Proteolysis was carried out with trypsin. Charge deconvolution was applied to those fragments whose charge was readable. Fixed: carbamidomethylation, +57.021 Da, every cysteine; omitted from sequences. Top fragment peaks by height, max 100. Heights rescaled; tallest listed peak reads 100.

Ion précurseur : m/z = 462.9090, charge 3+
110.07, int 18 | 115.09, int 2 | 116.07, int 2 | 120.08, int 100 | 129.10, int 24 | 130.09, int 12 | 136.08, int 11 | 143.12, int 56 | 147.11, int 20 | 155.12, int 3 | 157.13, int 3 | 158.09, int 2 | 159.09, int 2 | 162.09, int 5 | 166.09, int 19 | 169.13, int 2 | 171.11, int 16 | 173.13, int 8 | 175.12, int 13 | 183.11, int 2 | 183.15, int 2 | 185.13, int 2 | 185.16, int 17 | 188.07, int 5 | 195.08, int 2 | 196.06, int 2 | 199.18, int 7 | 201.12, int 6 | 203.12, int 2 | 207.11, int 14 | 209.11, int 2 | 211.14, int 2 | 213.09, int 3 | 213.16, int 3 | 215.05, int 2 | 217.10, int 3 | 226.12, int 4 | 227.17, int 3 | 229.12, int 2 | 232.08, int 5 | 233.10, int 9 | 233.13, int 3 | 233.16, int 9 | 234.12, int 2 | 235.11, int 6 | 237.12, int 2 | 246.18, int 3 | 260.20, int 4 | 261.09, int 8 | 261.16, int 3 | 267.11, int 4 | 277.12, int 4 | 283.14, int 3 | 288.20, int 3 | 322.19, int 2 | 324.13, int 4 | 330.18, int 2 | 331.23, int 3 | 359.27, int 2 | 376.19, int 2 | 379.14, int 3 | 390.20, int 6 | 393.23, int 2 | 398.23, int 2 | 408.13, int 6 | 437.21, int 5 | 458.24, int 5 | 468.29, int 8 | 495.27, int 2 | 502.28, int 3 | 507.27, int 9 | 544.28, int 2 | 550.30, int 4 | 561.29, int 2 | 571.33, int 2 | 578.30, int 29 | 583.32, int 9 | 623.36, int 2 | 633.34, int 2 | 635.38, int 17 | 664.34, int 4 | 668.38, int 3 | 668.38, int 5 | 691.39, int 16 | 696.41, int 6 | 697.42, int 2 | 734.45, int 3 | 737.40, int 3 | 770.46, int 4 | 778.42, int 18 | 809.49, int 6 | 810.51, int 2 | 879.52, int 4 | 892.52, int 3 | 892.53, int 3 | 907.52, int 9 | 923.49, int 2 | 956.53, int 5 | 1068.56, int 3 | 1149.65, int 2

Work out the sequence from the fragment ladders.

With m/z 462.9090 and charge 3+, the precursor has a neutral mass of 1385.705 Da.

With water plus a proton (19.018) as the starting point, the y ladder from the C-terminus reads:
y1 147.11: +128.09 = K
y2 260.20: +113.09 = L/I
y3 331.23: +71.03 = A
y4 468.29: +137.06 = H
y5 583.32: +115.03 = D
y6 696.41: +113.09 = L/I
y7 809.49: +113.08 = L/I
y8 956.53: +147.04 = M(+15.99)
Difference between MH+ and the last y ion: 430.18 = residues left unassigned

The steps fix <gap 430.18>M(ox)LLDHALK, where a mass stands for residues that they leave open. L is written for L/I.

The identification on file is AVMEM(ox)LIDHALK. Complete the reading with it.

AVME accounts for the 430.18 gap (calc. 430.189).
Calculated mass 1385.705 Da; observed 1385.705 Da.

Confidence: 90%
Competing matches: AVM(ox)EMLIDHALK (confidence 10%)
Peak labels (top candidate): 147.11 -> y1, 260.20 -> y2, 331.23 -> y3, 468.29 -> y4, 583.32 -> y5, 696.41 -> y6, 809.49 -> y7, 956.53 -> y8, 171.11 -> b2, 129.10 -> y1-18, 130.09 -> y1-17, 892.53 -> y8-64, 143.12 -> a2, 322.19 -> int HAL, 324.13 -> int DHA, 408.13 -> int MEM(ox), 437.21 -> int IDHA, 110.07 -> imm. H